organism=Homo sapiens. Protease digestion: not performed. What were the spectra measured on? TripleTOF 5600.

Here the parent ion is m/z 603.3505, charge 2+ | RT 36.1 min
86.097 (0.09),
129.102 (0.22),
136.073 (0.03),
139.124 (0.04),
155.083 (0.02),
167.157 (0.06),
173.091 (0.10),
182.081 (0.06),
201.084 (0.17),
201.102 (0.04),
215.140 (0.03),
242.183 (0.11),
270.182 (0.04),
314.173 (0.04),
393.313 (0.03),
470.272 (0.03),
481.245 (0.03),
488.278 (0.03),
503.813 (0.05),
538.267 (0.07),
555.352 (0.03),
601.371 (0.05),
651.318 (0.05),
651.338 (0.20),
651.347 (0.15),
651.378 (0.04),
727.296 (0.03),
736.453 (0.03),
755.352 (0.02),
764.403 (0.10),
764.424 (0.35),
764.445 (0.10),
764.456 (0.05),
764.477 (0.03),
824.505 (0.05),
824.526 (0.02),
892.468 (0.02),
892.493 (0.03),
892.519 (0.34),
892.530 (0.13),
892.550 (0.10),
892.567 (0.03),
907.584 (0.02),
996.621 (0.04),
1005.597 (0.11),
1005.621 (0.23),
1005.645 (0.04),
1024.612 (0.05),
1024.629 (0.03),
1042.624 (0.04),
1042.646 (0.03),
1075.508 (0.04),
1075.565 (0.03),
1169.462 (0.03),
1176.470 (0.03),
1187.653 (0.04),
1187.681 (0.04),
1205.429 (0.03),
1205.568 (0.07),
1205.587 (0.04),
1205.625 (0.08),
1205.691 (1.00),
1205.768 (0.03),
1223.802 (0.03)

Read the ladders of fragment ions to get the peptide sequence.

Taking the precursor at m/z 603.3505 with its charge of 2+, we get a neutral mass of 1204.686 Da.

y ions read from the C-terminal end; the starting point is water plus a proton (19.018):
y1 182.081: +163.063 = Y
y? 538.267: +356.186 = a gap (residues unknown)
y? 651.347: +113.080 = L/I
y? 764.424: +113.077 = L/I
y? 892.530: +128.106 = K
y? 1005.621: +113.091 = L/I
From the final y ion to the full peptide (MH+): 200.07 = a mass that would fit A + E, or C + P

b ladder, read from the N-terminal end, beginning with a proton (1.007):
b2 201.084: +200.077 = a mass that would fit A + E, or C + P
b3 314.173: +113.089 = L/I
b5 555.352: +241.179 = a mass that would fit K + L/I
b7 824.526: +269.174 = a mass that would fit L/I + R
b9 1024.612: +200.086 = a mass that would fit A + E
Going from the last b ion to the whole peptide (MH+ minus water): 163.07 = Y

Joining the ladders at b 824.526 and y 538.267: 156.09 = R

That gives <gap 200.077>LKLLR<gap 200.086>Y; these steps do not settle the rest. L = Leu or Ile.

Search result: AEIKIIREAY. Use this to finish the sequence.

- AE: calculated 200.080, observed 200.077
- EA: calculated 200.080, observed 200.086
The peptide's calculated mass is 1204.682 Da.

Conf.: firm
Identified fragments:
L/I immonium 86.097
Y immonium 136.073
a2 173.091
y1 182.081
b2 201.084
b3 314.173
int(IREA) 470.272
b9-H2O++ 503.813
y4 538.267
b5 555.352
y5 651.347
y6 764.424
b7 824.526
y7 892.530
a9 996.621
y8 1005.621
b9 1024.612
precursor 1205.691